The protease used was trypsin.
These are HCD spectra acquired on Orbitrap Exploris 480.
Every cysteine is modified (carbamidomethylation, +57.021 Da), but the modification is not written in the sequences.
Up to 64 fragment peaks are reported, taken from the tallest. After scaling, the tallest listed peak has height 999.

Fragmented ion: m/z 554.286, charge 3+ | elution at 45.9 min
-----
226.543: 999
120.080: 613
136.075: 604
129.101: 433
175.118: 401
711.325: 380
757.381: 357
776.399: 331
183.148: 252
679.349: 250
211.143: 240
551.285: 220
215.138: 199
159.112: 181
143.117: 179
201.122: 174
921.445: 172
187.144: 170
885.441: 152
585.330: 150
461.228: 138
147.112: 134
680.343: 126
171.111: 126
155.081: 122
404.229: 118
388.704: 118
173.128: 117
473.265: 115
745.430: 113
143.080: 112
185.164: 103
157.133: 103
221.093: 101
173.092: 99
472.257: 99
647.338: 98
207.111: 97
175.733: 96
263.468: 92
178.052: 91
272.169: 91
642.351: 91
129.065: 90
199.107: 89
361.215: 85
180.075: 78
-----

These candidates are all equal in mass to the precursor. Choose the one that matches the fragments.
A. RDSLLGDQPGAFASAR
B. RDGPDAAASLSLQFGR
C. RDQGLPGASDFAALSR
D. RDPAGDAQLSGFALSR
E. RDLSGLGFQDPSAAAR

A.

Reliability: very strong
Peak annotations: 120.080 -> immonium F | 175.118 -> y1 | 388.704 -> y8^2 | 404.229 -> y4 | 472.257 -> b4 | 551.285 -> y5 | 585.330 -> b5 | 642.351 -> b6 | 679.349 -> y7 | 757.381 -> b7 | 776.399 -> y8 | 885.441 -> b8